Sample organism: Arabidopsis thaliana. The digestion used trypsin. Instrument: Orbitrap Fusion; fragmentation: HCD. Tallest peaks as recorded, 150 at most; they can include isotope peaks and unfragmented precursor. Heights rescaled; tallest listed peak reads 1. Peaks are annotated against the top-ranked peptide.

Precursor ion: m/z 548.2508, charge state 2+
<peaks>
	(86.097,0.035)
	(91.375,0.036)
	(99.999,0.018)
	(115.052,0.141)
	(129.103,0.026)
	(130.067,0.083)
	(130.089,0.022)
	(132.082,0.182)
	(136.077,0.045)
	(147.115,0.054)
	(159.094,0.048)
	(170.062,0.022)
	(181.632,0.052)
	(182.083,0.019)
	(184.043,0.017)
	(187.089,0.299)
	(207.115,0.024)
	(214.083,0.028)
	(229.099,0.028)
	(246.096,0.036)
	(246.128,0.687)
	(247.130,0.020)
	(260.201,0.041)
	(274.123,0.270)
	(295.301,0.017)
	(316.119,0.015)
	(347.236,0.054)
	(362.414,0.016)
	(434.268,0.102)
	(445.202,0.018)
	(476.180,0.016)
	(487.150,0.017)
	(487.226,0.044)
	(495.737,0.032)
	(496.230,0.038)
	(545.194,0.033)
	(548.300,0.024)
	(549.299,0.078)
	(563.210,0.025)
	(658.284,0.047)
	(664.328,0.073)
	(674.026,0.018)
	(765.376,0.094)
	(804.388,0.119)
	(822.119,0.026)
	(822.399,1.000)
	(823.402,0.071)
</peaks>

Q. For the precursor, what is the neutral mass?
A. 1094.487 Da, where the mass equals 2 times (m/z − 1.00728).

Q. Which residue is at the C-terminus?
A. Lysine, K.

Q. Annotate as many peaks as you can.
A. imm L/I 86.097, y(1)-H2O 129.103, y(1)-NH3 130.089, y(1) 147.115, imm W 159.094, a(2) 246.128, a(2) isotope 247.130, y(2) 260.201, b(2) 274.123, y(3) 347.236, y(4) 434.268, y(9)-H2O++ 495.737, y(9)-NH3++ 496.230, y(6) 664.328, y(7) 765.376, y(8)-H2O 804.388, y(8) 822.399, y(8) isotope 823.402

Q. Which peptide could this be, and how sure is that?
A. SWGTDDSSLK (0.99)

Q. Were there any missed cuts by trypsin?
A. There are none.

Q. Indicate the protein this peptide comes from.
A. Glycine-rich RNA-binding protein 4, mitochondrial (RBG4, Q9LIS2), residues 43 to 52 (other genes whose proteins hold it: 2).

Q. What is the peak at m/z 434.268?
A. m/z 434.268 is identified as y(4), representing the last 4 residues (SSLK), charge 1+.

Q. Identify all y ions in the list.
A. y1, y2, y3, y4, y6, y7 and y8.